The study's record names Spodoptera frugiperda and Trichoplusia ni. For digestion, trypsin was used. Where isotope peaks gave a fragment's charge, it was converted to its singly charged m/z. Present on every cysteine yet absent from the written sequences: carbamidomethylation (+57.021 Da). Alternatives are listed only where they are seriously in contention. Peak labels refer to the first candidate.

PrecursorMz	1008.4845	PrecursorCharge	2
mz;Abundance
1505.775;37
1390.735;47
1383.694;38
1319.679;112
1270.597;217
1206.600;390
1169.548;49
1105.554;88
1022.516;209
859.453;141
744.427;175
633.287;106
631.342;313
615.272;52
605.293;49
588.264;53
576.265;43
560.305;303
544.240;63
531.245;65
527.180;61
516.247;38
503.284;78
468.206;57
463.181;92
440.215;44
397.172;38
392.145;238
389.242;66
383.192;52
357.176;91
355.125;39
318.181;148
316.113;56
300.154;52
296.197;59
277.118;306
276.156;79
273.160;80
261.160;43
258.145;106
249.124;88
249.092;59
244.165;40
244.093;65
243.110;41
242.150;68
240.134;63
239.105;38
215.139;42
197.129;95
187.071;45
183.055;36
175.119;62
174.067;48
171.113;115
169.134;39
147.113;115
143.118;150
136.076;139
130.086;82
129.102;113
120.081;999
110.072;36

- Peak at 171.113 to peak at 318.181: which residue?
  The gap comes to 147.068. The residue that fits is phenylalanine (F), residue mass 147.068.

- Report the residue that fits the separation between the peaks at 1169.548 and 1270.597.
  With a residue mass of 101.048, threonine (T) matches the gap of 101.049.

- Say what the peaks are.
  147.113 = y1 +K | 276.156 = y2 +E | 389.242 = y3 +L | 503.284 = y4 +N | 560.305 = y5 +G | 631.342 = y6 +A | 744.427 = y7 +I | 859.453 = y8 +D | 1022.516 = y9 +Y | 1169.548 = y10 +M[Oxidation] | 1270.597 = y11 +T | 1383.694 = y12 +I | 171.113 = b2 +GL | 318.181 = b3 +F | 633.287 = b6 +EDA | 129.102 = y1-H2O | 130.086 = y1-NH3 | 258.145 = y2-H2O | 1105.554 = y10-CH4SO | 1206.600 = y11-CH4SO | 1319.679 = y12-CH4SO | 544.240 = b5-H2O | 615.272 = b6-H2O | 143.118 = a2 | 605.293 = a6 | 187.071 = int DA | 197.129 = int IT-H2O | 215.139 = int IT | 242.150 = int IAG | 243.110 = int AGN | 249.092 = int TM[Oxidation] | 249.124 = int FE-CO | 261.160 = int LF | 277.118 = int FE | 300.154 = int DAI | 316.113 = int EDA | 357.176 = int NLE | 392.145 = int FED | 463.181 = int FEDA | 527.180 = int TM[Oxidation]YD | 120.081 = imm(F) | 136.076 = imm(Y)

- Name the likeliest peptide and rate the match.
  GLFEDAITM[Oxidation]YDIAGNLEK
ID confidence: 0.99

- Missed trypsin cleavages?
  There are none.

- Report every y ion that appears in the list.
  y1, y2, y3, y4, y5, y6, y7, y8, y9, y10, y11 and y12.

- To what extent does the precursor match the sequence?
  Against the calculated m/z of 1008.4852, the error is -0.7 ppm.

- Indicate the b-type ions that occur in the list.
  b2, b3 and b6.